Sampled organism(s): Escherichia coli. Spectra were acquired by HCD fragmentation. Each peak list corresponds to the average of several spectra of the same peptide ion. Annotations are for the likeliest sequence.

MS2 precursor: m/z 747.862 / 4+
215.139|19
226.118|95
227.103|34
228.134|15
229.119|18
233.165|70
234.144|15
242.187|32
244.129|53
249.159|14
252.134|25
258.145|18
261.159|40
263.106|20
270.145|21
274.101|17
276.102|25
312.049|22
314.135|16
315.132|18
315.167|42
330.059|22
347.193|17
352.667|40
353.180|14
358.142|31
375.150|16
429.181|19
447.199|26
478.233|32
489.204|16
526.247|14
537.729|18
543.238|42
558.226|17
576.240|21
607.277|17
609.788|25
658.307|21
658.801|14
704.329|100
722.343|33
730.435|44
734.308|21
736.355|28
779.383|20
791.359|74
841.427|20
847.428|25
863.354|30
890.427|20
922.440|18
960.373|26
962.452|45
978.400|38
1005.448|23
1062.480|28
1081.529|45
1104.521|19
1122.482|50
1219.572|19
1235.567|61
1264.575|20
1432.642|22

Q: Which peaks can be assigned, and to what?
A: 347.193 -> y3 | 478.233 -> y4 | 607.277 -> y5 | 704.329 -> y6 | 352.667 -> y6 2+ | 791.359 -> y7 | 890.427 -> y8 | 1005.448 -> y9 | 1062.480 -> y10 | 1264.575 -> y12 | 1432.642 -> y14 | 242.187 -> b2 | 1104.521 -> b10 | 609.788 -> b11 2+ | 658.307 -> b12 2+ | 722.343 -> b13 2+ | 258.145 -> y2-H2O | 252.134 -> PAT-H2O internal | 270.145 -> PAT internal | 274.101 -> TGD internal | 314.135 -> SPE internal | 315.132 -> AEN internal | 358.142 -> PEM internal | 375.150 -> TTGD internal | 429.181 -> PEMA internal | 447.199 -> PPHD internal | 543.238 -> PATTGD internal | 558.226 -> PEMAE internal | 576.240 -> PPHDE internal | 658.801 -> b12 2+ iso1

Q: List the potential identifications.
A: LKPPHDESAENPQLPATTGDVSPEMAEK, confident